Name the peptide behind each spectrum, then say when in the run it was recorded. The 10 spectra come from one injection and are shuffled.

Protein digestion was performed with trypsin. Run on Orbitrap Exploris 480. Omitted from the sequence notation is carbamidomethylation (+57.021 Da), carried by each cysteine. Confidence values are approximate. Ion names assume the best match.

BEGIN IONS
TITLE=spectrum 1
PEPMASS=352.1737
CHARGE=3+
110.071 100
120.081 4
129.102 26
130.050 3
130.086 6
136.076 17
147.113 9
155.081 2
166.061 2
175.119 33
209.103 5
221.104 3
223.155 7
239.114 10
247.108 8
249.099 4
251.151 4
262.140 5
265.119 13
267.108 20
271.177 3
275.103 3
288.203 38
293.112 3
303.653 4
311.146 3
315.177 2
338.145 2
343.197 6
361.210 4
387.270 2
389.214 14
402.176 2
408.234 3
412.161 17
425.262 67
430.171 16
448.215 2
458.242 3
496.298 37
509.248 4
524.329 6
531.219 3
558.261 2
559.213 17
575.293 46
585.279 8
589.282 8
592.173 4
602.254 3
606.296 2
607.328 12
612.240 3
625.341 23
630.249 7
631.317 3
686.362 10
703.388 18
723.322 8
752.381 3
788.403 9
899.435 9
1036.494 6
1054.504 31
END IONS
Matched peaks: 175.119 (y1 +R); 288.203 (y2 +I); 425.262 (y3 +H); 496.298 (y4 +A); 625.341 (y5 +E); 788.403 (y6 +Y); 267.108 (b2 +HE); 430.171 (b3 +Y); 559.213 (b4 +E); 630.249 (b5 +A); 271.177 (y2-NH3); 408.234 (y3-NH3); 607.328 (y5-H2O); 899.435 (y7-H2O); 249.099 (b2-H2O); 412.161 (b3-H2O); 612.240 (b5-H2O); 239.114 (a2); 402.176 (a3); 531.219 (a4); 602.254 (a5); 1054.504 (precursor); 209.103 (int(AH)); 223.155 (int(HI-CO)); 251.151 (int(HI)); 265.119 (int(EY-CO)); 275.103 (int(EY-H2O)); 293.112 (int(EY)); 338.145 (int(EAH)); 110.071 (imm. H); 136.076 (imm. Y)
Putative IDs: {"HEYEAHIR": 0.99}
Eluted at 32.3 min

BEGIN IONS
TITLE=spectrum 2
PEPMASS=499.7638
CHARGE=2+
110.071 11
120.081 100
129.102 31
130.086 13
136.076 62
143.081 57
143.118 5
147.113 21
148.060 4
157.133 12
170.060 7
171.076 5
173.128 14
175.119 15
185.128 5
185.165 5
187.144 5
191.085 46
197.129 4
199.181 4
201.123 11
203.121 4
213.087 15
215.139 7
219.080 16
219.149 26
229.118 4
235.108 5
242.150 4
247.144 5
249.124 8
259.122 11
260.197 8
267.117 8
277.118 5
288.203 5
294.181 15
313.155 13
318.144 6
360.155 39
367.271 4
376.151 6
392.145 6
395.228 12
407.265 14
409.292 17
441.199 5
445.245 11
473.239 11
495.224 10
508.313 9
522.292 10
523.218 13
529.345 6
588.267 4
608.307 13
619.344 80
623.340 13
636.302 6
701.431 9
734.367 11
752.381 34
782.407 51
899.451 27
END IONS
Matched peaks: 147.113 (y1 +K); 294.181 (y2 +F); 395.228 (y3 +T); 508.313 (y4 +L); 623.340 (y5 +D); 752.381 (y6 +E); 899.451 (y7 +F); 247.144 (b2 +VF); 129.102 (y1-H2O); 130.086 (y1-NH3); 734.367 (y6-H2O); 219.149 (a2); 392.145 (int(FED)); 120.081 (imm. F)
Putative IDs: {"VFEDLTFK": 0.99}
Eluted at 59.6 min

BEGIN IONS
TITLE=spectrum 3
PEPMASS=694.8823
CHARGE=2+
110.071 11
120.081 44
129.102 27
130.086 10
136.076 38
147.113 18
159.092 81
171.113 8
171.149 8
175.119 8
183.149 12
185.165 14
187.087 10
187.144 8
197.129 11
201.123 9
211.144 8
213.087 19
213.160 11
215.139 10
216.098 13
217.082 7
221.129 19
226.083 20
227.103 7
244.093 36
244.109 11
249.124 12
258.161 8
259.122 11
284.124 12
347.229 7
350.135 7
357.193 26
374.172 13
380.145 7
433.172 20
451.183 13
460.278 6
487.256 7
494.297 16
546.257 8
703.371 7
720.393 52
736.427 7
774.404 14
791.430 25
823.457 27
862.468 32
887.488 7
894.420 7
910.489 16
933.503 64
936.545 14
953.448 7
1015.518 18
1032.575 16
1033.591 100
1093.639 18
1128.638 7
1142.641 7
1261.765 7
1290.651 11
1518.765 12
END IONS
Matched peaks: 147.113 (y1 +K); 347.229 (y3 +LS); 494.297 (y4 +F); 720.393 (y6 +PE); 791.430 (y7 +A); 862.468 (y8 +A); 933.503 (y9 +A); 1032.575 (y10 +V); 171.113 (b2 +LG); 357.193 (b3 +W); 129.102 (y1-H2O); 130.086 (y1-NH3); 703.371 (y6-NH3); 774.404 (y7-NH3); 374.172 (int(PEF)); 487.256 (int(PEFL)); 120.081 (imm. F); 159.092 (imm. W)
Putative IDs: {"LGWVAAAPEFLSK": 0.99}
Eluted at 69.6 min

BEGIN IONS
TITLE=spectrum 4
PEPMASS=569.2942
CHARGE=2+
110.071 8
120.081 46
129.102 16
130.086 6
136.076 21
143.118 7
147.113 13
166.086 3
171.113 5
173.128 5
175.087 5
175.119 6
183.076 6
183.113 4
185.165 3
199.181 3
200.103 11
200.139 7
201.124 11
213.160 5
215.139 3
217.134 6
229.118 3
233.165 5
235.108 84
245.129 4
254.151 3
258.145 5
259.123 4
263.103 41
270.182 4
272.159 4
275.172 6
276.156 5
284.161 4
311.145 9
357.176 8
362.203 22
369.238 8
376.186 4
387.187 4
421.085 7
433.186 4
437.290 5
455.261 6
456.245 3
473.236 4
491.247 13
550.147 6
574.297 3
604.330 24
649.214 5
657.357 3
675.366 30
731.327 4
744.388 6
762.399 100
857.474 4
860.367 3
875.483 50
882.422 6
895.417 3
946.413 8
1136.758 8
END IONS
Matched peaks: 147.113 (y1 +K); 275.172 (y3 +GA); 362.203 (y4 +S); 491.247 (y5 +E); 604.330 (y6 +L); 675.366 (y7 +A); 762.399 (y8 +S); 875.483 (y9 +L); 263.103 (b2 +DF); 376.186 (b3 +L); 129.102 (y1-H2O); 130.086 (y1-NH3); 200.139 (y2-H2O); 201.124 (y2-NH3); 258.145 (y3-NH3); 473.236 (y5-H2O); 657.357 (y7-H2O); 744.388 (y8-H2O); 857.474 (y9-H2O); 235.108 (a2); 254.151 (int(LSA-H2O)); 272.159 (int(LSA)); 387.187 (int(LESG)); 120.081 (imm. F)
Putative IDs: {"DFLSALESGAK": 0.99}
Eluted at 68.3 min

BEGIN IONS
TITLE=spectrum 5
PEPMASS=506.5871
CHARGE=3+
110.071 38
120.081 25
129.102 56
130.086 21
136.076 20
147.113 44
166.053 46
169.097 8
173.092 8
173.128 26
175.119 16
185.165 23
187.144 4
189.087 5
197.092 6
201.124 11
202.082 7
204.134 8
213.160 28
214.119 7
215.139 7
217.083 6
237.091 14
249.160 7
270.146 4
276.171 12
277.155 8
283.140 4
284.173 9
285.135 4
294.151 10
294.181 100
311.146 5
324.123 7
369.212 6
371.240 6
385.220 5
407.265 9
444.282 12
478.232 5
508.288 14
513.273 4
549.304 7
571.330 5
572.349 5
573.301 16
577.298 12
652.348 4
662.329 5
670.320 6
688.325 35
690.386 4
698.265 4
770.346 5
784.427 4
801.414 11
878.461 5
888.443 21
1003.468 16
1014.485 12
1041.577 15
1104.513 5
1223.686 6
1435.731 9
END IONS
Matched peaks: 147.113 (y1 +K); 284.173 (y2 +H); 385.220 (y3 +T); 573.301 (y5 +ST); 688.325 (y6 +D); 801.414 (y7 +I); 888.443 (y8 +S); 1003.468 (y9 +D); 1104.513 (y10 +T); 214.119 (b2 +VN); 129.102 (y1-H2O); 130.086 (y1-NH3); 670.320 (y6-H2O); 197.092 (b2-NH3); 283.140 (b3-H2O); 1014.485 (b10-H2O); 110.071 (imm. H)
Putative IDs: {"VNSITDSIDSTTHK": 0.99}
Eluted at 46.1 min

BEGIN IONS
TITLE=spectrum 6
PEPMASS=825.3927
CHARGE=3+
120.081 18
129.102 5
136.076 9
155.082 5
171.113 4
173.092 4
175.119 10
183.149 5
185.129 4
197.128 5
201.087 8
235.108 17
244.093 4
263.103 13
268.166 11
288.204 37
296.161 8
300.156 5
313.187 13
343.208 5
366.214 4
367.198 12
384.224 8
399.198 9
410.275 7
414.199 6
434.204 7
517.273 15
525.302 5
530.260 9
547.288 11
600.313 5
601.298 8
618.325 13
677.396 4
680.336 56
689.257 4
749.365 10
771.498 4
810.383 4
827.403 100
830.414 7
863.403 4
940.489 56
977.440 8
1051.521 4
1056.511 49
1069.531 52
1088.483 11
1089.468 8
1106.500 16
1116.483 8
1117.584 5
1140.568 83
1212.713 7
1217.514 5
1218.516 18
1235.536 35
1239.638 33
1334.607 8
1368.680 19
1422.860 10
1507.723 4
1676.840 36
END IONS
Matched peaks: 175.119 (y1 +R); 288.204 (y2 +L); 517.273 (y4 +ND); 680.336 (y5 +Y); 827.403 (y6 +F); 940.489 (y7 +L); 1069.531 (y8 +E); 1140.568 (y9 +A); 1239.638 (y10 +V); 1368.680 (y11 +E); 313.187 (b3 +QAI); 384.224 (b4 +A); 547.288 (b5 +Y); 618.325 (b6 +A); 749.365 (b7 +M); 863.403 (b8 +N); 1106.500 (b10 +NE); 1235.536 (b11 +E); 1334.607 (b12 +V); 810.383 (y6-NH3); 1051.521 (y8-H2O); 296.161 (b3-NH3); 366.214 (b4-H2O); 367.198 (b4-NH3); 530.260 (b5-NH3); 600.313 (b6-H2O); 601.298 (b6-NH3); 1088.483 (b10-H2O); 1089.468 (b10-NH3); 1218.516 (b11-NH3); 171.113 (int(VA)); 173.092 (int(AE-CO)); 185.129 (int(AI)); 201.087 (int(AE)); 235.108 (int(AY)); 244.093 (int(NE)); 300.156 (int(EVA)); 120.081 (imm. F); 136.076 (imm. Y)
Putative IDs: {"QAIAYAMNNEEVAELFYNDLR": 0.99}
Eluted at 73.8 min

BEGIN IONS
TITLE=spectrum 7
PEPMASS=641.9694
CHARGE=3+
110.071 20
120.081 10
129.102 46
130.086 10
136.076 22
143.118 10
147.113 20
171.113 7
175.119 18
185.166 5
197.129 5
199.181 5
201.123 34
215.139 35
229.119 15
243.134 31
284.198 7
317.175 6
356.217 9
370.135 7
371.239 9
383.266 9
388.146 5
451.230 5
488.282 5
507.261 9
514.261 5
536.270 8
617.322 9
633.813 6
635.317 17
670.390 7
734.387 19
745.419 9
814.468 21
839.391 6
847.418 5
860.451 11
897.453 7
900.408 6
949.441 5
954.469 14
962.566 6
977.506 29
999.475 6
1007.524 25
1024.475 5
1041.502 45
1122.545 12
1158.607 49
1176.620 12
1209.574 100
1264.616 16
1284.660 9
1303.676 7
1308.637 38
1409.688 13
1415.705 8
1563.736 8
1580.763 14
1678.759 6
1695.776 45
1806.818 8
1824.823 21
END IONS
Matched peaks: 175.119 (y1 +R); 488.282 (y4 +EIA); 617.322 (y5 +E); 745.419 (y6 +K); 860.451 (y7 +D); 1007.524 (y8 +F); 1122.545 (y9 +D); 1209.574 (y10 +S); 1308.637 (y11 +V); 1409.688 (y12 +T); 1580.763 (y14 +GN); 1695.776 (y15 +D); 1824.823 (y16 +E); 229.119 (b2 +VE); 1678.759 (b15); 1563.736 (y14-NH3); 839.391 (y15-H2O²⁺); 1806.818 (y16-H2O); 201.123 (a2); 388.146 (int(DGNT)); 120.081 (imm. F)
Putative IDs: {"VEDGNTVSDFDKEEIAR": 0.99}
Looks chimeric with: LESGYVQNM(ox)VK, charge 2, m/z 642.32; its peaks: 147.113 (y1); 243.134 (b2); 507.261 (y4); 635.317 (y5); 734.387 (y6); 897.453 (y7); 954.469 (y8); 1041.502 (y9)
Eluted at 50.3 min

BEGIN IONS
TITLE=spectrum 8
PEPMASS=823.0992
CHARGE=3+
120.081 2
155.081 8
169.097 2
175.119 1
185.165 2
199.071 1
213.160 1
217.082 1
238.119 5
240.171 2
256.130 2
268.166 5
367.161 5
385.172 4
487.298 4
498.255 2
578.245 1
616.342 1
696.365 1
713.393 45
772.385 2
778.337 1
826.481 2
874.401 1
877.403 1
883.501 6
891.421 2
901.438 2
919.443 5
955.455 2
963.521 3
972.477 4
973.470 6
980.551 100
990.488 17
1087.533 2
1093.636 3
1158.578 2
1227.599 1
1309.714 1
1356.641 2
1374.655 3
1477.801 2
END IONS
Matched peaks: 175.119 (y1 +R); 487.298 (y4 +AQL); 616.342 (y5 +E); 713.393 (y6 +P); 826.481 (y7 +I); 883.501 (y8 +G); 980.551 (y9 +P); 1093.636 (y10 +I); 1309.714 (y12 +SE); 1477.801 (y14 +PA); 213.160 (b2 +VI); 772.385 (b8); 919.443 (b9 +F); 990.488 (b10 +A); 1087.533 (b11 +P); 1158.578 (b12 +A); 1374.655 (b14 +SE); 696.365 (y6-NH3); 963.521 (y9-NH3); 901.438 (b9-H2O); 972.477 (b10-H2O); 973.470 (b10-NH3); 1227.599 (b13-H2O); 1356.641 (b14-H2O); 185.165 (a2); 155.081 (int(PG)); 169.097 (int(AP)); 199.071 (int(SE-H2O)); 217.082 (int(SE)); 238.119 (int(PAS-H2O)); 256.130 (int(PAS)); 268.166 (int(IPG)); 385.172 (int(PASE)); 498.255 (int(PASEI)); 120.081 (imm. F)
Putative IDs: {"VIGTASENFAPASEIPGIPEAQLR": 0.99}
Eluted at 68.5 min

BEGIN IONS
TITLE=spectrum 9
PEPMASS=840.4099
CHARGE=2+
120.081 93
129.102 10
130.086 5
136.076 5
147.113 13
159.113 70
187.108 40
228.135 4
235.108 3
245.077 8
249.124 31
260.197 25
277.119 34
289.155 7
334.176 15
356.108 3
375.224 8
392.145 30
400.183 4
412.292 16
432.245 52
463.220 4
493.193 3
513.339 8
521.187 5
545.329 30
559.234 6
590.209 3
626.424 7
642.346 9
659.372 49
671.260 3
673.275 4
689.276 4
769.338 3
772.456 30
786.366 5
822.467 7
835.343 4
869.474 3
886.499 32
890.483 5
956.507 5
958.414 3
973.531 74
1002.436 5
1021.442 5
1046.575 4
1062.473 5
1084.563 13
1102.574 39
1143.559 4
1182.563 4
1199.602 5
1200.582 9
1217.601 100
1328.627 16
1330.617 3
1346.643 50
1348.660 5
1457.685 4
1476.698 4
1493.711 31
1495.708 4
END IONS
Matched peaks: 147.113 (y1 +K); 260.197 (y2 +L); 375.224 (y3 +D); 432.245 (y4 +G); 545.329 (y5 +I); 659.372 (y6 +N); 772.456 (y7 +L); 886.499 (y8 +N); 973.531 (y9 +S); 1102.574 (y10 +E); 1217.601 (y11 +D); 1346.643 (y12 +E); 1493.711 (y13 +F); 187.108 (b2 +SV); 334.176 (b3 +F); 463.220 (b4 +E); 1021.442 (b9); 129.102 (y1-H2O); 130.086 (y1-NH3); 642.346 (y6-NH3); 869.474 (y8-NH3); 956.507 (y9-NH3); 1084.563 (y10-H2O); 1200.582 (y11-NH3); 1328.627 (y12-H2O); 1476.698 (y13-NH3); 689.276 (b6-H2O); 159.113 (a2); 228.135 (int(NL)); 245.077 (int(ED)); 249.124 (int(FE-CO)); 277.119 (int(FE)); 392.145 (int(FED)); 400.183 (int(NIGD)); 521.187 (int(FEDE)); 120.081 (imm. F)
Putative IDs: {"SVFEDESNLNIGDLK": 0.99}
Eluted at 62.6 min

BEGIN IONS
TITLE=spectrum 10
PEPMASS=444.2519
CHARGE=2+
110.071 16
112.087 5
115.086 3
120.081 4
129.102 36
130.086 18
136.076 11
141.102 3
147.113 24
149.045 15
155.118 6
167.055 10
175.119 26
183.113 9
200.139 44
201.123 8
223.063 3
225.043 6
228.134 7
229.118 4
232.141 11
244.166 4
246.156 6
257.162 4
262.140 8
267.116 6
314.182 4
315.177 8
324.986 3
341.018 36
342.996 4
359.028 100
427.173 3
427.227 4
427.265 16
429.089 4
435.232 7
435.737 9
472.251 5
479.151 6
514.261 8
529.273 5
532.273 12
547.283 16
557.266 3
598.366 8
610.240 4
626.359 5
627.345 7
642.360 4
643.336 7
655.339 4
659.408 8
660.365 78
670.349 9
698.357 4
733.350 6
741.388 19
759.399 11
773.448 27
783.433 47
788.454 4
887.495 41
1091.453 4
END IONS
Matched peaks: 147.113 (y1 +K); 262.140 (y2 +D); 547.283 (y4 +RE); 660.365 (y5 +I); 773.448 (y6 +L); 228.134 (b2 +NL); 626.359 (b5 +IRE); 741.388 (b6 +D); 129.102 (y1-H2O); 130.086 (y1-NH3); 529.273 (y4-H2O); 642.360 (y5-H2O); 643.336 (y5-NH3); 200.139 (a2); 598.366 (a5); 435.737 (precursor-NH3²⁺); 887.495 (precursor); 514.261 (int(IRED)); 112.087 (imm. R-NH3)
Putative IDs: {"NLIREDK": 0.99}
Eluted at 33.2 min